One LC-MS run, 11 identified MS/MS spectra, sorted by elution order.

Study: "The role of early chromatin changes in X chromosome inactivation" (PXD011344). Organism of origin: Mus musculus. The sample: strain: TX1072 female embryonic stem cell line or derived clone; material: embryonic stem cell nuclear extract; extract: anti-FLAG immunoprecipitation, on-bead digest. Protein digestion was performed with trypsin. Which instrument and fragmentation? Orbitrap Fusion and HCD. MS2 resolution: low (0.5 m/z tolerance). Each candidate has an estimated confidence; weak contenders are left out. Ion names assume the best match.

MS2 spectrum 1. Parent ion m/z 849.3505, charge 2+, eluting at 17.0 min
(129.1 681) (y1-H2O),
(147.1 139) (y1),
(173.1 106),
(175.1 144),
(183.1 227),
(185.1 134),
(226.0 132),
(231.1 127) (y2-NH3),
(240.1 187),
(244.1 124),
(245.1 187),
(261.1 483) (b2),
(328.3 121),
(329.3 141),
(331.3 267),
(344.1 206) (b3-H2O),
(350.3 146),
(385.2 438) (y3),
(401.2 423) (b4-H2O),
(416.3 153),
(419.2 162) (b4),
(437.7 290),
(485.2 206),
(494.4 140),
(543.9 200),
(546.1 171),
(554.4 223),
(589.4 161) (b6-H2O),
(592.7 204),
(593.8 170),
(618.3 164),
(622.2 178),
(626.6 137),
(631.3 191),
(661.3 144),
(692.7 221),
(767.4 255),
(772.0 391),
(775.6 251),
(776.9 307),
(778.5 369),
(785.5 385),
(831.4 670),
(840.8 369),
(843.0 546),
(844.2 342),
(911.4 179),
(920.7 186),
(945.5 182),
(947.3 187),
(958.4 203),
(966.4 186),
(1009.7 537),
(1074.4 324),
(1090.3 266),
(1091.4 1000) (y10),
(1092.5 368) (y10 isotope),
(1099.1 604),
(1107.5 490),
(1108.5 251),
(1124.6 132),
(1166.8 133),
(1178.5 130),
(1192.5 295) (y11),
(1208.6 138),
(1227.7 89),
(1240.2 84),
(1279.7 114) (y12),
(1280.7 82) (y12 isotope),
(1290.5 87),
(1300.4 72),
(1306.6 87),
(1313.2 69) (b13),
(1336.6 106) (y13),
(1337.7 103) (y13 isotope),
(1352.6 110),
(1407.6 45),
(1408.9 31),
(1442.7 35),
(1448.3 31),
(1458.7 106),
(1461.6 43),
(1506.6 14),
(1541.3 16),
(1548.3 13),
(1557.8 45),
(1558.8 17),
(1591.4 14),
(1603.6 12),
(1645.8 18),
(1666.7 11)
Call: (+42.01)-AM(+15.99)TGSTPCSSMSNHTK, 90%
Molecular formula: C65H108N20O27S3
Monoisotopic mass: 1696.6855 Da
Bond coverage: 7 of 15

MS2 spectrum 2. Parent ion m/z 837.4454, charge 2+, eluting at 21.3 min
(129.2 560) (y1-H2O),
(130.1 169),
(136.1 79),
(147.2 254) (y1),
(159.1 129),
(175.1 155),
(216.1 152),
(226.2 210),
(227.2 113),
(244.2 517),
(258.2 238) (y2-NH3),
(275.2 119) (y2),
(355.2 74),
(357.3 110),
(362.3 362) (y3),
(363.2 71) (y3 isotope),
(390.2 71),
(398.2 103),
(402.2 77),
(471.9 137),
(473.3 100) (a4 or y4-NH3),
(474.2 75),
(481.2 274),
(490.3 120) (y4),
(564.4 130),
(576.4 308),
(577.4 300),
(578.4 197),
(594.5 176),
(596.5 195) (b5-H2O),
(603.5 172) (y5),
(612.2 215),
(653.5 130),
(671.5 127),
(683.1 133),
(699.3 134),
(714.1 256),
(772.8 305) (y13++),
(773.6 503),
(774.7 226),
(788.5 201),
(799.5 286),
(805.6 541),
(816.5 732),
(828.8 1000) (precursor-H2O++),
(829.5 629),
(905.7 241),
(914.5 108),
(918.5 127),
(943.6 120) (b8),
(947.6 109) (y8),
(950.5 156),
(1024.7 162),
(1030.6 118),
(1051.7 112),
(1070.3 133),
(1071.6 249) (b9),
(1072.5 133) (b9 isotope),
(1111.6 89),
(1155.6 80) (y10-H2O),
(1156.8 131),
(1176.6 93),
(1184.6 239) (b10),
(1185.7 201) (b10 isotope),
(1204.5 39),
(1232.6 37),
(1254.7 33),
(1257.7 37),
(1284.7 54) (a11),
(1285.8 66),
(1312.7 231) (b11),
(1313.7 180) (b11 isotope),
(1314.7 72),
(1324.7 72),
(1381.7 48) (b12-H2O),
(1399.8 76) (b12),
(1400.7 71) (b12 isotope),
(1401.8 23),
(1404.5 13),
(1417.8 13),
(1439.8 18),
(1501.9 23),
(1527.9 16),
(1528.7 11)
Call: ETNRLLESQLQSQK, 98%
Molecular formula: C69H120N22O26
Monoisotopic mass: 1672.8744 Da
Bond coverage: 8 of 13

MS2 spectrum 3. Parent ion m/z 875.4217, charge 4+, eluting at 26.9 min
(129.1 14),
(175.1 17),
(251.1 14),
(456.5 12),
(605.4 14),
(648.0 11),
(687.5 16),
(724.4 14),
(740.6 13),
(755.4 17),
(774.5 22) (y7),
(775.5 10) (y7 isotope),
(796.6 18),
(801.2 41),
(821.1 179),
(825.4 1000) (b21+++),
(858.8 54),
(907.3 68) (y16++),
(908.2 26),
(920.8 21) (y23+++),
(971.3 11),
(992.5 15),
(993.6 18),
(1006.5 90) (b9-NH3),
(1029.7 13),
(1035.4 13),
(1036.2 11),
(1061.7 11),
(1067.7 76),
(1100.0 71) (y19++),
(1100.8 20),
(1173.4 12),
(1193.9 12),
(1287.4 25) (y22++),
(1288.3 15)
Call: MAPPQSQWPNYEEKPHVHTESNHSSIAIQR, 90%
Molecular formula: C152H228N46O48S
Monoisotopic mass: 3497.6535 Da
Bond coverage: 6 of 29

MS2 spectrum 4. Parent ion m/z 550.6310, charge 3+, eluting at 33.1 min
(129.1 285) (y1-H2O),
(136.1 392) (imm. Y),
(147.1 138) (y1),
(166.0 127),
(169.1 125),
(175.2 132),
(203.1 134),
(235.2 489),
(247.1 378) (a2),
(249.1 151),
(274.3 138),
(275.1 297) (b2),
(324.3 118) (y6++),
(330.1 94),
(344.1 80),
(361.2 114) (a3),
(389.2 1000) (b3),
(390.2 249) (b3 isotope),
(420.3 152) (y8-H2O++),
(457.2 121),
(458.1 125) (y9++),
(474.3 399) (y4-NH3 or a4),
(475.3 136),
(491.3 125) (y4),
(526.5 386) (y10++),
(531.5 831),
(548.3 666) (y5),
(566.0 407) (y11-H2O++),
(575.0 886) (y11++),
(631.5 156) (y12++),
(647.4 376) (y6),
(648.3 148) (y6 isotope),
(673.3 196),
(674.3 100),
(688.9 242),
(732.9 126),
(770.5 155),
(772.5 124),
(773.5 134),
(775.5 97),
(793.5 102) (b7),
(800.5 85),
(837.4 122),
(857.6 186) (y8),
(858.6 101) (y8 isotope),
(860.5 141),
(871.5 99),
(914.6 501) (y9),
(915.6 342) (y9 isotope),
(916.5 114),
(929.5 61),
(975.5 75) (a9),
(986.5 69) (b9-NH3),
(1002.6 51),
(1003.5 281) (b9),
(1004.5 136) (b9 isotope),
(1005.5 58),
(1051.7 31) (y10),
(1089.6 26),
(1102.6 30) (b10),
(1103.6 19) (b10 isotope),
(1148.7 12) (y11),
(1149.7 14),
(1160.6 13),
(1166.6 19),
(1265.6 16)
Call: (-17.03)-QYNIPHGPIVGSTRK, 99%
Molecular formula: C74H116N22O21
Monoisotopic mass: 1648.8685 Da
Bond coverage: 10 of 14

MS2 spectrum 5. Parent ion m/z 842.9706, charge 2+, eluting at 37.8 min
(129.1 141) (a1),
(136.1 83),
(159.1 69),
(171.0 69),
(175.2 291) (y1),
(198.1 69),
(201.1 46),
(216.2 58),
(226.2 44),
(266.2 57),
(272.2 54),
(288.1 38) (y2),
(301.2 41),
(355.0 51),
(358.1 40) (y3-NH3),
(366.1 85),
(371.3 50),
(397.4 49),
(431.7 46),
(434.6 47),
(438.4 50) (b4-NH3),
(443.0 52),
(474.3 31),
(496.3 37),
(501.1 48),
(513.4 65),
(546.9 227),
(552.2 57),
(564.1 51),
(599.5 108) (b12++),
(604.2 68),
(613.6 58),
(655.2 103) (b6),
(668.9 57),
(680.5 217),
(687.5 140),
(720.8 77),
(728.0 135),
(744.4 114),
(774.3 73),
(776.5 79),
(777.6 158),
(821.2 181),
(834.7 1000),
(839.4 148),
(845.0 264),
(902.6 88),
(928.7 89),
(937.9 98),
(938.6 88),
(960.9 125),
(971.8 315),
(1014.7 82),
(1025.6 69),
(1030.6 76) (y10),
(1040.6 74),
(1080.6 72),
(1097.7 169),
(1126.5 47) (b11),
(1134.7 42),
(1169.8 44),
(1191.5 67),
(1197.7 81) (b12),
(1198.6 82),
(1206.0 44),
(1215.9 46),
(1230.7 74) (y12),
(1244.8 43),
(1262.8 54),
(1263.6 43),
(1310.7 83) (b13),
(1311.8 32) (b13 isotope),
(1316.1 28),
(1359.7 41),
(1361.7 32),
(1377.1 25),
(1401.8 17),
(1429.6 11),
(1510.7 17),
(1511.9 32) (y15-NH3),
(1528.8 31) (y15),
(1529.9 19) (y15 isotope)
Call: RQGLAETSSPVAISLR, 98%
Molecular formula: C71H125N23O24
Monoisotopic mass: 1683.9268 Da
Bond coverage: 8 of 15

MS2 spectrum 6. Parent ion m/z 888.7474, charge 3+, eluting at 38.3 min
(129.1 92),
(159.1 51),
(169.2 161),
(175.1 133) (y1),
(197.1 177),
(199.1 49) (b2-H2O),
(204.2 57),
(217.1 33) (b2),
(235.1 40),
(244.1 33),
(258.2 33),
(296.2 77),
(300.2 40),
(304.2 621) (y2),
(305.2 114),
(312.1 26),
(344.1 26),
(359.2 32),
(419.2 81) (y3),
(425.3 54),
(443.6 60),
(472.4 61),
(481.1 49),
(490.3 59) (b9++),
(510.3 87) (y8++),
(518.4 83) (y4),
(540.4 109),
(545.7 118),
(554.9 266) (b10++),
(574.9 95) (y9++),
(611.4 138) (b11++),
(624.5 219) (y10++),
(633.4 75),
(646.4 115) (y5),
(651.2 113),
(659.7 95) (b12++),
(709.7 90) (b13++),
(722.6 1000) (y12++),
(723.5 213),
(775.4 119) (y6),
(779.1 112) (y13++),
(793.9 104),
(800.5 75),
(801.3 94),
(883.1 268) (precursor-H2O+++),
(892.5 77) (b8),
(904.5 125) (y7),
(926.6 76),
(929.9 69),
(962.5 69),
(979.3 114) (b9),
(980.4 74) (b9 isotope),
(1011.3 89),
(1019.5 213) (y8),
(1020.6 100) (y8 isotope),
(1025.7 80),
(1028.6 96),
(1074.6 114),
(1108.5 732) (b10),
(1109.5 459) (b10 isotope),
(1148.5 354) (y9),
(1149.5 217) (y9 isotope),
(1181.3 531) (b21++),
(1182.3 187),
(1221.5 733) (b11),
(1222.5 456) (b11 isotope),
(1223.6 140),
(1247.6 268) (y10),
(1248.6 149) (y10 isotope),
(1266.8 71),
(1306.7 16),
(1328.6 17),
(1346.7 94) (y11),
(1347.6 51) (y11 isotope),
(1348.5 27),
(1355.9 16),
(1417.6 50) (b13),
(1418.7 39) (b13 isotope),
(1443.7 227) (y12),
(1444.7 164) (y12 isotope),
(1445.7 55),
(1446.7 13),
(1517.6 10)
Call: ESDRYPSGSEIPVVEDEEKVDER, 99%
Molecular formula: C111H174N30O46
Monoisotopic mass: 2663.2198 Da
Bond coverage: 16 of 22

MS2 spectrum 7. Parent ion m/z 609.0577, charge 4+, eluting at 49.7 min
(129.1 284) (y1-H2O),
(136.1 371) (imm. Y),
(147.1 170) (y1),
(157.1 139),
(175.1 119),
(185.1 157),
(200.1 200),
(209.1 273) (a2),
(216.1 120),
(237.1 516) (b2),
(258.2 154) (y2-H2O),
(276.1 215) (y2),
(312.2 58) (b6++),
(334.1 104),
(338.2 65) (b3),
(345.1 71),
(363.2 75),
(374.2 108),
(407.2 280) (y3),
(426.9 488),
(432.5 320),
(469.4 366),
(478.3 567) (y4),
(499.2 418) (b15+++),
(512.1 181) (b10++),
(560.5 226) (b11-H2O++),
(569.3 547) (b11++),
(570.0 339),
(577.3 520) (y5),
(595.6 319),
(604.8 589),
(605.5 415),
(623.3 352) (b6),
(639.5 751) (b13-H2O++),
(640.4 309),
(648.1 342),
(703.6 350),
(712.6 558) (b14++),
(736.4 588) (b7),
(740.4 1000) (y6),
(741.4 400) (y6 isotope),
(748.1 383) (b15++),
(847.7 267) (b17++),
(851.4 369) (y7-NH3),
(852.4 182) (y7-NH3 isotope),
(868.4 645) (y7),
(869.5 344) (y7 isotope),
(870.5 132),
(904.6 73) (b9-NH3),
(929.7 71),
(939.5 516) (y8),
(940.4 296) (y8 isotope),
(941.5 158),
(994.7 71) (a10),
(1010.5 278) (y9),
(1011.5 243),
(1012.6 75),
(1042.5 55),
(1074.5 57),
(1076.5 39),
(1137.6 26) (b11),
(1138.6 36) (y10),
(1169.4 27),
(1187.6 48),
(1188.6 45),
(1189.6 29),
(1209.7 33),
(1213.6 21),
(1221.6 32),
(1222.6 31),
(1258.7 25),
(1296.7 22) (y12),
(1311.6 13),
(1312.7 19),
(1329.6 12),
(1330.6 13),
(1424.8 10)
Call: HVTDGLLKGTDASQAAQYVAMEK, 99%
Molecular formula: C104H169N29O36S
Monoisotopic mass: 2432.2006 Da
Bond coverage: 16 of 22

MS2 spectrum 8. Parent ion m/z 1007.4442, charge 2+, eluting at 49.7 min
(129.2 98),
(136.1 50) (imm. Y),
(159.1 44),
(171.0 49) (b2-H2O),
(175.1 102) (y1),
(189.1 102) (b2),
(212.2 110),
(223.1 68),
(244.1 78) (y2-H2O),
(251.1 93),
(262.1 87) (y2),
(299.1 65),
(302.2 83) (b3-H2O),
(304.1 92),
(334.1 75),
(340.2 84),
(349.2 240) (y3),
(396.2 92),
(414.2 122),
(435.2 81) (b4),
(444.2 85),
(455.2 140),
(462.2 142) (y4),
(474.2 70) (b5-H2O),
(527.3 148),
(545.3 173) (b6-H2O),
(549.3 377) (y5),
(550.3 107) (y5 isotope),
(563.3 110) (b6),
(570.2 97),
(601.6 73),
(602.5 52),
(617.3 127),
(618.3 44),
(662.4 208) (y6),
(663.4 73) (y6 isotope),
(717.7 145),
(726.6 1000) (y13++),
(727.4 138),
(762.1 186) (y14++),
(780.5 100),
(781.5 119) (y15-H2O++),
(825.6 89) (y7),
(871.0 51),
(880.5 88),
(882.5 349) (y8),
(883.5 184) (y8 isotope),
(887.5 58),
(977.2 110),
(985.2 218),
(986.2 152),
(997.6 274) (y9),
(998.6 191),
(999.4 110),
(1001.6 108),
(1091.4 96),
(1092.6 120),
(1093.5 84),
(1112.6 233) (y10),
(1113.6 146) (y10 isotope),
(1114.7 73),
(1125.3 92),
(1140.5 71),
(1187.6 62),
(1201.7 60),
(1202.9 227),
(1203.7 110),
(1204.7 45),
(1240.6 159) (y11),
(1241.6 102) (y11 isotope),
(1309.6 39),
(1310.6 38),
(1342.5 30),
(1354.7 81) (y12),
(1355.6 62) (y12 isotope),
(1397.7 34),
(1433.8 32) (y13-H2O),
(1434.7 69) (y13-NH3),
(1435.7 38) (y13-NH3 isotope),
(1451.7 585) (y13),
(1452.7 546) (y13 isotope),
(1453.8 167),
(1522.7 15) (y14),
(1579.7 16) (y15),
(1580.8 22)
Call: TSMDGAPNQDDGYLSLSSR, 99%
Molecular formula: C81H128N24O34S
Monoisotopic mass: 2012.8745 Da
Bond coverage: 16 of 18

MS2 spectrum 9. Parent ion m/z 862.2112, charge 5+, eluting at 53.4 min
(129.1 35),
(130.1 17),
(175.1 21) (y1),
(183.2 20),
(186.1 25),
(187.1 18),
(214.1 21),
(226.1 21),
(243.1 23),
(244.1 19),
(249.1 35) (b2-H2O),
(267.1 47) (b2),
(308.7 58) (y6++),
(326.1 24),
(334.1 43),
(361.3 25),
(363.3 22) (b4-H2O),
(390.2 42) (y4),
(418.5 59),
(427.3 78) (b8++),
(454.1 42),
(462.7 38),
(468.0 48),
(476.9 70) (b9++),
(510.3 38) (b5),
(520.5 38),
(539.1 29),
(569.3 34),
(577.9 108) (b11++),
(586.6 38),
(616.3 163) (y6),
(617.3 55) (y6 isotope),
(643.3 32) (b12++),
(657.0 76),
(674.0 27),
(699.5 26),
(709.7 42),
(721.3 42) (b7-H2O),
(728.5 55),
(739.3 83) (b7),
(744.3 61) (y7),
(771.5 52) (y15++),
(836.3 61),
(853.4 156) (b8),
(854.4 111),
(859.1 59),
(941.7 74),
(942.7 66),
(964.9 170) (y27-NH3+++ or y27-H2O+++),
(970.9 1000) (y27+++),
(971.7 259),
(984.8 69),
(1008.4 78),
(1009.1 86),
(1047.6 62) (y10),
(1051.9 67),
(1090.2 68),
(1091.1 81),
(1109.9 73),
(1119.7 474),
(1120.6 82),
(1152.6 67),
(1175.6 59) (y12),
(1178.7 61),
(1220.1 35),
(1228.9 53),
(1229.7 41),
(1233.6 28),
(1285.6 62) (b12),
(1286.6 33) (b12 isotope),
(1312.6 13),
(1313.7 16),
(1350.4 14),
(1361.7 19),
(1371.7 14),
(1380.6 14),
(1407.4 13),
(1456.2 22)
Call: EHGGETQNVSDMIPLDKTHSYSPLETQHGAGVFQPESAGR, 99%
Molecular formula: C183H280N54O65S
Monoisotopic mass: 4305.9985 Da
Bond coverage: 15 of 39

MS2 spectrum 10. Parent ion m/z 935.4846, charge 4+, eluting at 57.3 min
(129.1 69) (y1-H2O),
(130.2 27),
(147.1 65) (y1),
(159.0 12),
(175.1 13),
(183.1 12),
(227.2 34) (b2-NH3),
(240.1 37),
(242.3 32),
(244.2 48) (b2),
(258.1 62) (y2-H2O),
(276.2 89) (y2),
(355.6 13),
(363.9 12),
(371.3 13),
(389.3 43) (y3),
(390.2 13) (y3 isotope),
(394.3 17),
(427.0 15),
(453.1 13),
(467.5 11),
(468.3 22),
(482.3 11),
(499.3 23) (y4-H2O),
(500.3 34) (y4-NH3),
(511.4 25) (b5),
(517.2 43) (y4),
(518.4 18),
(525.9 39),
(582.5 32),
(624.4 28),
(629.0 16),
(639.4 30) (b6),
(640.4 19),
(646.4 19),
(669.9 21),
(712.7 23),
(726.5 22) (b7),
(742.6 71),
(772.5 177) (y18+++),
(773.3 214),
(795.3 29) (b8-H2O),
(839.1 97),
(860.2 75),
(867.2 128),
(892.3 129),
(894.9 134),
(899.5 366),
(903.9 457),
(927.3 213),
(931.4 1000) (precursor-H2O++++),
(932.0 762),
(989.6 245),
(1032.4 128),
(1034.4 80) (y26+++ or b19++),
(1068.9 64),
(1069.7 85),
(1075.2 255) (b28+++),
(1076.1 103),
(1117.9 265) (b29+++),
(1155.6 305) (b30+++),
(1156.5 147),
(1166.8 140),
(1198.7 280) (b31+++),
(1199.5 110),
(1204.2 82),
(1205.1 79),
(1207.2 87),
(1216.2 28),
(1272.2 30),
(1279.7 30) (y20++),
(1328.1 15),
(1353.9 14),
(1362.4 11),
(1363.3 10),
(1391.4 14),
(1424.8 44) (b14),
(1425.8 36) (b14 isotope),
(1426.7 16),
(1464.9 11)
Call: SRGPIQSSGPTIQDYLNRPRPTWEEVKEQLEK, 90%
Molecular formula: C163H260N48O53
Monoisotopic mass: 3737.9125 Da
Bond coverage: 10 of 31

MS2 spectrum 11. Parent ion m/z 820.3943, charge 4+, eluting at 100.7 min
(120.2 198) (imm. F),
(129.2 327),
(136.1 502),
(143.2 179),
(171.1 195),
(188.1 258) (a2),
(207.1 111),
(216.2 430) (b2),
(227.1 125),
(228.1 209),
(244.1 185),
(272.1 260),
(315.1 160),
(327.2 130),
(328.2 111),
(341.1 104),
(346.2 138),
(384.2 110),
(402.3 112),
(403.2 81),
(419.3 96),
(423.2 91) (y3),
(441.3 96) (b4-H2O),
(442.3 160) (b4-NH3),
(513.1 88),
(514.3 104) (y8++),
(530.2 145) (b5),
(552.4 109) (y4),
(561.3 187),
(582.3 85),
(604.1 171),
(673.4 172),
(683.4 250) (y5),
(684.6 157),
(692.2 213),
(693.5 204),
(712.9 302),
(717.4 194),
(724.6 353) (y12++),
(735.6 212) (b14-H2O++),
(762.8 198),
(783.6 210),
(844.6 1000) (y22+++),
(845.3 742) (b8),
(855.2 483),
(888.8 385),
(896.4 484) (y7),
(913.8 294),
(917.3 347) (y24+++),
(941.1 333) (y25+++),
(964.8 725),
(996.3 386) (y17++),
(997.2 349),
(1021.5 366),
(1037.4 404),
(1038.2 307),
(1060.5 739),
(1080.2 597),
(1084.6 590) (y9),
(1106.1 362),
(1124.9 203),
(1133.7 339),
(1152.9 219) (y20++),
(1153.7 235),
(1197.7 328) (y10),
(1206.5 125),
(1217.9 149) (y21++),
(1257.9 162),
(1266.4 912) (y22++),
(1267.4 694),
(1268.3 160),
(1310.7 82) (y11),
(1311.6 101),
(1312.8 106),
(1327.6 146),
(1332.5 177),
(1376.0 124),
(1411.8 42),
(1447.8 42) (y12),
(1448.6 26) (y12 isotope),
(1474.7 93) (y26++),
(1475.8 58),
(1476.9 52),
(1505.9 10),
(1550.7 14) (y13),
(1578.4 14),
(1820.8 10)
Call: NTDQASMPENTVAQKLCHLLGMNVMEFTR, 99%
Molecular formula: C137H224N40O45S4
Monoisotopic mass: 3277.5352 Da
Bond coverage: 18 of 28